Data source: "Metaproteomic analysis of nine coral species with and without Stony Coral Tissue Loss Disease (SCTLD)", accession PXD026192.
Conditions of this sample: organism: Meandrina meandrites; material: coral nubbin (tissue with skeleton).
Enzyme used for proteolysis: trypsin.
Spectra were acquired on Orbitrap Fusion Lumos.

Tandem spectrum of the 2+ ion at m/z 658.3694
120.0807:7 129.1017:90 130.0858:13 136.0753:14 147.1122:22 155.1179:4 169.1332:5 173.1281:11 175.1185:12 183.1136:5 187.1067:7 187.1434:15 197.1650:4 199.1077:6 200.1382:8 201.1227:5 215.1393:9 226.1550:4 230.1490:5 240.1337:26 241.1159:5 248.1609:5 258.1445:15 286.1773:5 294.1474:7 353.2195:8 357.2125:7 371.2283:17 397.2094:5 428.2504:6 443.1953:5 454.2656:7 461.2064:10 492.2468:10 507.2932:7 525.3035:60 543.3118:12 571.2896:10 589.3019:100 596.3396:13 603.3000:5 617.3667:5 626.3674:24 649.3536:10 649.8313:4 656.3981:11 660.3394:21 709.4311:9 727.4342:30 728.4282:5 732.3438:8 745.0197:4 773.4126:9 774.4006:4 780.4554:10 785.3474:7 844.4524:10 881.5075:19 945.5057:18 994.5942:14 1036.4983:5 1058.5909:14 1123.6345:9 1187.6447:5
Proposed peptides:
* KEITALAPPTM(ox)K (near certain, 99%)
Calculated mass: 1314.7217 Da
Mass error: +1.9 ppm
Intensity explained: 81%
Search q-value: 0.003
Cleavage: one end was not made by the enzyme
Peaks accounted for: y1 at 147.1122, y2 at 294.1474, y4 at 492.2468, y5 at 589.3019, y6 at 660.3394, y7 at 773.4126, y8 at 844.4524, y9 at 945.5057, y10 at 1058.5909, y11 at 1187.6447, b2 at 258.1445, b3 at 371.2283, b5 at 543.3118, b6 at 656.3981, b7 at 727.4342, y1-H2O at 129.1017, y1-NH3 at 130.0858, y4-CH4SO at 428.2504, y5-H2O at 571.2896, y6-CH4SO at 596.3396, y8-CH4SO at 780.4554, y9-CH4SO at 881.5075, y10-CH4SO at 994.5942, y11-CH4SO at 1123.6345, b2-H2O at 240.1337, b2-NH3 at 241.1159, b3-H2O at 353.2195, b4-H2O at 454.2656, b5-H2O at 525.3035, b7-H2O at 709.4311, a2 at 230.1490, precursor-CH4SO++ at 626.3674, precursor-H2O++ at 649.3536, IT-CO internal at 187.1434, PT internal at 199.1077, IT internal at 215.1393, ITA internal at 286.1773, TALA internal at 357.2125, PPTM(ox) internal at 443.1953